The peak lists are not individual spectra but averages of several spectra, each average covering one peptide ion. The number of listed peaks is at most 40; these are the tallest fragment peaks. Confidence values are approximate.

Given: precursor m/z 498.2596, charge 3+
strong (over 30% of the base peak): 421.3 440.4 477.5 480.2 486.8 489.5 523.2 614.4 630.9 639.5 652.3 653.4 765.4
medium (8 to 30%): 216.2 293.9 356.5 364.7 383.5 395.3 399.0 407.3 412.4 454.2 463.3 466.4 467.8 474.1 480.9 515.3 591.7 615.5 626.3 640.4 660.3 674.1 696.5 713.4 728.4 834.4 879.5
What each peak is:
216.2 b2
364.7 b7(2+)
383.5 y6(2+)
395.3 y3
412.4 b8-18(2+)
421.3 b8(2+)
440.4 y7(2+)
480.9 y8-18(2+)
489.5 y8(2+)
515.3 b5
523.2 y4
614.4 b6
615.5 b6 M+1
639.5 y11(2+)
652.3 y5
653.4 y5 M+1
674.1 b12(2+)
728.4 b7
765.4 y6
879.5 y7
Rank 1: SKPSDVNLEQTFK
Certainty: confident, 99%
PTMs: none; Formula: C65H105N17O23; Cleavages seen: 8 of 12; Protein match: Probable sterol O-acyltransferase 2 (are2, Q9UU82); Protein positions: 9-21

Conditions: This one is from Schizosaccharomyces pombe. MS2 fragmentation method: CID. Fragments were measured at unit resolution, so match them within 0.5 m/z.